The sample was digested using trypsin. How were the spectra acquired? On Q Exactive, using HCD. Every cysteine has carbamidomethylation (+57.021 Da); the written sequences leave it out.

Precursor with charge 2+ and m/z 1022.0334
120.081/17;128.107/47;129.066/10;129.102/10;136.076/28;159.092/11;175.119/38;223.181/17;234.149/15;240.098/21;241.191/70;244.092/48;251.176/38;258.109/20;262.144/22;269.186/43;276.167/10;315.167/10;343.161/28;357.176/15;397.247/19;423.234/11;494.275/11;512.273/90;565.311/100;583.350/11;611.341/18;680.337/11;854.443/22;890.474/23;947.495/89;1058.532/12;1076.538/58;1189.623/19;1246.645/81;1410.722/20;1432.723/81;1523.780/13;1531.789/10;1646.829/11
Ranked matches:
1) [Acetyl]-LIQDVWGIEGPIDAAFTR [very likely]
Mods: acetylation on the N-terminus
Formula: C94H143N23O28
Precursor error: +2.4 ppm
Bonds covered: 15 of 17
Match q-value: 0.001
Observed mass: 2042.052 Da
Order not fixed by the main ion series: L1-I2, P11-I12
Fragment annotation: 565.311 is y5, 512.273 is b4, 947.495 is y9, 1246.645 is y12, 1432.723 is y13, 241.191 is a2, 1076.538 is y10, 244.092 is internal-QD, 128.107 is a1, 269.186 is b2, 175.119 is y1, 251.176 is b2-H2O, 343.161 is internal-QDV, 890.474 is y8, 854.443 is b7, 258.109 is internal-DAA, 397.247 is b3, 1189.623 is y11, 611.341 is b5, 120.081 is immonium F, 357.176 is internal-IQD, 1058.532 is y10-H2O, 583.350 is a5, 680.337 is y6, 1646.829 is y15, 494.275 is y4, 423.234 is y3, 159.092 is immonium W, 1531.789 is y14, 276.167 is y2